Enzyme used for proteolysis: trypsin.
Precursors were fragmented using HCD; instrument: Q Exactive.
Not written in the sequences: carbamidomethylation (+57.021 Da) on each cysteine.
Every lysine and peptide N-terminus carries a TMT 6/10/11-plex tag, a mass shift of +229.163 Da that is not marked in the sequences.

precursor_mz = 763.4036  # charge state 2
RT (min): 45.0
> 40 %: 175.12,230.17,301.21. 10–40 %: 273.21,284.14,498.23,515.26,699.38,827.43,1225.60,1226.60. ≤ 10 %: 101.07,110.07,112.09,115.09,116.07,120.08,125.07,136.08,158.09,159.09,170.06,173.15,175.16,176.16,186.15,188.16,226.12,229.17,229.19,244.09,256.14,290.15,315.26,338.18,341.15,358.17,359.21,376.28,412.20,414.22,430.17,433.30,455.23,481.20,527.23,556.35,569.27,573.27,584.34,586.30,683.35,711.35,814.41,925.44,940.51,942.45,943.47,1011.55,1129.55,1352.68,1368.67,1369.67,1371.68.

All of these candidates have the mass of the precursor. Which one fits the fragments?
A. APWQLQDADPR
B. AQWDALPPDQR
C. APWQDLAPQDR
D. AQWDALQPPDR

The answer is APWQDLAPQDR, option C. For the b and y ions, the match counts are 6 for A, 5 for B, 12 for C and 4 for D.

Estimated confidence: 99%
What each peak is: 175.12 y1 | 290.15 y2 | 515.26 y4 | 586.30 y5 | 699.38 y6 | 814.41 y7 | 1225.60 y10 | 301.21 b1 | 584.34 b3 | 827.43 b5 | 940.51 b6 | 1011.55 b7 | 158.09 y1-NH3 | 498.23 y4-NH3 | 569.27 y5-NH3 | 925.44 y8-NH3 | 273.21 a1 | 556.35 a3 | 226.12 internal PQ | 244.09 internal QD | 256.14 internal PW-CO | 284.14 internal PW | 341.15 internal PQD | 412.20 internal PWQ | 430.17 internal WQD | 527.23 internal PWQD | 711.35 internal PWQDLA | 101.07 imm(Q) | 112.09 imm(R-NH3) | 159.09 imm(W) | 230.17 intact tag | 1226.60 y10 isotope